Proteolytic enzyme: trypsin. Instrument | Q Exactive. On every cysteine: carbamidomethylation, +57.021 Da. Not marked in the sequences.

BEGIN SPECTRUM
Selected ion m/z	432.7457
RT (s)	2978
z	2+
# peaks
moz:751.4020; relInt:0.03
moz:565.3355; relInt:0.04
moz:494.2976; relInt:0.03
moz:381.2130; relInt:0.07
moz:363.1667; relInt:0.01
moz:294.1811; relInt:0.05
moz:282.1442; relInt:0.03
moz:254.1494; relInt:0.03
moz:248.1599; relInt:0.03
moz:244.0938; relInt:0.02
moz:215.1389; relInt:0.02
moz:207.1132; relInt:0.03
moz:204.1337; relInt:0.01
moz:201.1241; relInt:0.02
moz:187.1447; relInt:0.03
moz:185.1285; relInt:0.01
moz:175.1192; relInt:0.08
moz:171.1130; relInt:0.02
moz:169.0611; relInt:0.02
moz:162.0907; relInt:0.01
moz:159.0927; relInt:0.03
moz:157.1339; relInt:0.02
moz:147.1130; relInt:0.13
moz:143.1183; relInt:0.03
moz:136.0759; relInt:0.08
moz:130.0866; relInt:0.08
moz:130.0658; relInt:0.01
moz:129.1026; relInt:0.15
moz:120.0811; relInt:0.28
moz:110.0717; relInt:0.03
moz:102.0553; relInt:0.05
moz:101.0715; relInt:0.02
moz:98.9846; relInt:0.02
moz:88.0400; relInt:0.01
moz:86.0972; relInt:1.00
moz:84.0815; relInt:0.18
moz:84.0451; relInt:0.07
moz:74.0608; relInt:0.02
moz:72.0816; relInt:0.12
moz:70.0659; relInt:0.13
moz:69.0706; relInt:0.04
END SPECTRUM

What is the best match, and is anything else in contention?
EGLALSFK
Confidence in the match: 99%

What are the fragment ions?
84.0451  imm E-H2O
84.0815  imm K-NH3
86.0972  imm L/I
102.0553  a1
120.0811  imm F
129.1026  y1-H2O
130.0866  y1-NH3
143.1183  internal GL-CO
147.1130  y1
157.1339  internal LA-CO
169.0611  b2-H2O
171.1130  internal GL
185.1285  internal LA
201.1241  internal LS
282.1442  b3-H2O
294.1811  y2
381.2130  y3
494.2976  y4
565.3355  y5

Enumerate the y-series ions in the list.
y1, y2, y3, y4 and y5.

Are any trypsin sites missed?
It has none.